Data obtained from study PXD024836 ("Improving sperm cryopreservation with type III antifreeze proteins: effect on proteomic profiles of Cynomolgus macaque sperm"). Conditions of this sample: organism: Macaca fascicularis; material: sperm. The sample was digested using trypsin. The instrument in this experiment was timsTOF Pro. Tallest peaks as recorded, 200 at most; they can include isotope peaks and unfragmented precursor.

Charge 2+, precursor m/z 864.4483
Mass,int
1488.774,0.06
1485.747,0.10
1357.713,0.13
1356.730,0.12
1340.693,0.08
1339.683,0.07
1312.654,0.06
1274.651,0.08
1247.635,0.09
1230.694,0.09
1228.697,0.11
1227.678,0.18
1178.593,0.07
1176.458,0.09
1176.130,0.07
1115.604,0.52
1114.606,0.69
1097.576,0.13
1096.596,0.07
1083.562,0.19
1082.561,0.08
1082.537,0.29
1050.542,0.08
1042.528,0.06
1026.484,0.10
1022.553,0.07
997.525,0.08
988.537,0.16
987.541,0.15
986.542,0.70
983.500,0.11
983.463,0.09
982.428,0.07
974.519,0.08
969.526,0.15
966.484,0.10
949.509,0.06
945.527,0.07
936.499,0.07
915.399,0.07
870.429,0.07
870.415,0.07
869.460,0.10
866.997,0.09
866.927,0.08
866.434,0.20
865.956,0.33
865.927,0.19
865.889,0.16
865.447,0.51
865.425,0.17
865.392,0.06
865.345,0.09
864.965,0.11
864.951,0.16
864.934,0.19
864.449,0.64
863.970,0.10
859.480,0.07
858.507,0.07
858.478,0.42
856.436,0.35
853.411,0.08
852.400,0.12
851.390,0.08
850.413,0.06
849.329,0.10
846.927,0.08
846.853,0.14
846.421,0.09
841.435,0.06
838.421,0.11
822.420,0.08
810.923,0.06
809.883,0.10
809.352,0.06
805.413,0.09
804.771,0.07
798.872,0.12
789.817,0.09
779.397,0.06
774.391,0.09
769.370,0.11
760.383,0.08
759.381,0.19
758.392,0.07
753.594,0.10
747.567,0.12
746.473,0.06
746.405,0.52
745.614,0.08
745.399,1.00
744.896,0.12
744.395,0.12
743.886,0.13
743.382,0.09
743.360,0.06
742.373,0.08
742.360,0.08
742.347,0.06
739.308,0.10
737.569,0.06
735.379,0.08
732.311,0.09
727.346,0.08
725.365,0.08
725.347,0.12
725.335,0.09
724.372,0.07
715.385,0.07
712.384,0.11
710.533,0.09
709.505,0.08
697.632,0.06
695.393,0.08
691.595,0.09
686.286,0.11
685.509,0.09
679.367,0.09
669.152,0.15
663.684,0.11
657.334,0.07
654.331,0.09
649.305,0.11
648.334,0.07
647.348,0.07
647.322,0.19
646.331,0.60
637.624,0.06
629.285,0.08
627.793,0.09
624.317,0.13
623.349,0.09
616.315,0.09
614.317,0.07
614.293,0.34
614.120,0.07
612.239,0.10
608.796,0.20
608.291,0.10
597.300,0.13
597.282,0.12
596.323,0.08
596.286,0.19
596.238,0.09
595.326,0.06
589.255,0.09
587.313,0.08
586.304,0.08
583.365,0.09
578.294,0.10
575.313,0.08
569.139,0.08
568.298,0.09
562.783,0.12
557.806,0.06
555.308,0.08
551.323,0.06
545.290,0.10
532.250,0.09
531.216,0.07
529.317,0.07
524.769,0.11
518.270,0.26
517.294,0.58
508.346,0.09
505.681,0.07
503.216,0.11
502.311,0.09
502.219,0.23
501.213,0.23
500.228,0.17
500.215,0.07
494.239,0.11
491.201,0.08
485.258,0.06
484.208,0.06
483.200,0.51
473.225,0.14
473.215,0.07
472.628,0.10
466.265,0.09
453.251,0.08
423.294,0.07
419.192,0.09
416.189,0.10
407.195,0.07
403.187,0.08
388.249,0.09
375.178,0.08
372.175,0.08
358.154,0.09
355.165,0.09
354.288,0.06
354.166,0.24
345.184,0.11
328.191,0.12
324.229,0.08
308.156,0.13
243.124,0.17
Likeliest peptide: ELEELQQLVEEQLK (prob. 0.99)
Mods: none | Monoisotopic mass: 1726.8989 Da | Error: -9.7 ppm | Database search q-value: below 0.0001 | Precursor neutral mass: 1726.882 Da | Residues the ladder does not order: E1-L2, Q12-K14
Peak labels:
y3: 388.249
y4: 517.294
y5: 646.331
y6: 745.399
y7: 858.478
y8: 986.542
y9: 1114.606
y9²⁺: 557.806
y10: 1227.678
y11: 1356.730
y12: 1485.747
y12²⁺: 743.382
b3: 372.175
b4: 501.213
b5: 614.293
b6: 742.347
b7: 870.415
b8: 983.500
b9: 1082.561
y8-NH3: 969.526
y8-NH3²⁺: 485.258
y9-H2O: 1096.596
y9-NH3: 1097.576
y11-NH3: 1339.683
b3-H2O: 354.166
b4-H2O: 483.200
b5-H2O: 596.286
b6-NH3: 725.335
b7-H2O: 852.400
b8-NH3: 966.484
a4: 473.215
a5: 586.304
precursor²⁺: 864.449
internal VEE: 358.154
internal EELQ: 500.228
b4-H2O+i: 484.208
y12²⁺+i: 743.886
y6+i: 746.405
b7-H2O+i: 853.411
y7+i: 859.480
precursor²⁺+i: 864.951
y8+i: 987.541
y8+2i: 988.537
y9+i: 1115.604
y11-NH3+i: 1340.693